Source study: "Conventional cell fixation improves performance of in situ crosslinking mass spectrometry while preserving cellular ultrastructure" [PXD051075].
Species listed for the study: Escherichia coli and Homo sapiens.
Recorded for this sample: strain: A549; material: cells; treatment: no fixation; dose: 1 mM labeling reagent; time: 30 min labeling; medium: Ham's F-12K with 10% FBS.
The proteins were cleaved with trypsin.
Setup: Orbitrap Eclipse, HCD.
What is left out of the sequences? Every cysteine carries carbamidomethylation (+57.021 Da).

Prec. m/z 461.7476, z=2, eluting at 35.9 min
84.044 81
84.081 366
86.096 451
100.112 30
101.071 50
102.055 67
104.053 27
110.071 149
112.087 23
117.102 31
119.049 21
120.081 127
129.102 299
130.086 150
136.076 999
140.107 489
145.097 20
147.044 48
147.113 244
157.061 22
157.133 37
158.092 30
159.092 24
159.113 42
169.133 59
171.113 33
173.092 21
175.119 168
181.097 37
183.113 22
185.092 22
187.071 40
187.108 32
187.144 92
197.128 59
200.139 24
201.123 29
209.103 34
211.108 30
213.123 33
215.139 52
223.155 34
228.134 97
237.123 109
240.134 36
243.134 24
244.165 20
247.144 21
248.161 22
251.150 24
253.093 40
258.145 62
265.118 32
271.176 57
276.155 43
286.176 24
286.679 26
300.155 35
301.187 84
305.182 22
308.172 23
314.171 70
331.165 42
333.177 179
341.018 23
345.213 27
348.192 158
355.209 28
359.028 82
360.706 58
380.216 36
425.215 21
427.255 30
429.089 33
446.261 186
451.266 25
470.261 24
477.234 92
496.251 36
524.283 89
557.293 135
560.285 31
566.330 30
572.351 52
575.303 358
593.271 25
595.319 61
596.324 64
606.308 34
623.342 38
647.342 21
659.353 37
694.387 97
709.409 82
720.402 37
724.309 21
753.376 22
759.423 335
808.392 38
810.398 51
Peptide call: SFIEAVEK
Probability correct: 0.75
Observed mass: 921.481 Da
Peaks accounted for: 84.044: immonium E-H2O, 84.081: immonium K-NH3, 86.096: immonium L/I, 102.055: immonium E, 120.081: immonium F, 129.102: y1-H2O, 130.086: y1-NH3, 147.113: y1, 258.145: y2-H2O, 276.155: y2, 300.155: int. EAV, 314.171: int. IEA, 348.192: b3, 446.261: y4, 477.234: b4, 557.293: y5-H2O, 575.303: y5, 647.342: b6